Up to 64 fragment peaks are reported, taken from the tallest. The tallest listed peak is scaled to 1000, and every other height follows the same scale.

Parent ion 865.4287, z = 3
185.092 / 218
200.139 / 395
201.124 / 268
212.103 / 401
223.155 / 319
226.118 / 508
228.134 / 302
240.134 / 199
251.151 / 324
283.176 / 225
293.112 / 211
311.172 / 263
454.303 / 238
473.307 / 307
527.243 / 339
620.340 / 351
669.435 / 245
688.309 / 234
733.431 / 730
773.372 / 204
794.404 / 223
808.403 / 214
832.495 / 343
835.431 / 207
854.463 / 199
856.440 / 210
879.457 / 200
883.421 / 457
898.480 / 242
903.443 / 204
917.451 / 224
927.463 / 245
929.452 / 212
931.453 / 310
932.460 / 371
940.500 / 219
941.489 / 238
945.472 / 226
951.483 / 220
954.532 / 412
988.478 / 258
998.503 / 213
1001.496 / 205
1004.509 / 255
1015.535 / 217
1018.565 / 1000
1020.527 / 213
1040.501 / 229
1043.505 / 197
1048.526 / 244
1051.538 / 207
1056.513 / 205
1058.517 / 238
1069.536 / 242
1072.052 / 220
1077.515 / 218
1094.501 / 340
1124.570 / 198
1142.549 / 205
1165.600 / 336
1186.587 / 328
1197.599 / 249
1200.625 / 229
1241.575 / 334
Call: TTEQDLKDYFSTFGEVLM(ox)VQVK
Confidence: fairly high
Alternatives: none found
Chemical formula: C116H180N26O39S | Precursor mass error: +0.8 ppm | Backbone bonds with an ion: 9 of 21 | Protein: TAR DNA-binding protein 43 (Tardbp, Q921F2) | Position in protein: 115-136 | Species: Mus musculus | Precursor neutral mass: 2593.264 Da | Order not shown by the fragments: T1-L6, K7-D8, S11-F13, G14-E15, V19-K22
Assigned peaks:
473.307  y4+
620.340  y5+
733.431  y6+
832.495  y7+
1018.565  y9+
688.309  b6+
931.453  b8+
1094.501  b9+
1241.575  b10+
945.472  y16-NH3++
185.092  b2-H2O+
903.443  a8+

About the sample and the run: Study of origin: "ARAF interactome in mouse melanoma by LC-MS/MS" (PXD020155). Material from Mus musculus was analysed. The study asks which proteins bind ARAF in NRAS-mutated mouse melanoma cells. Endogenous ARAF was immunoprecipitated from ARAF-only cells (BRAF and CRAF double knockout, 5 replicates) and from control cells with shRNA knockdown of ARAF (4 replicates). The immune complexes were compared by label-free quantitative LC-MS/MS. Conditions of this sample: strain: NRAS-mutated mouse melanoma cells; material: cultured melanoma cells; medium: HAM F-12 with 10% fetal bovine serum; extract: anti-ARAF immunoprecipitation, on-bead tryptic digest. enzyme=trypsin. The measurements used Q Exactive HF-X as the mass spectrometer and HCD for fragmentation.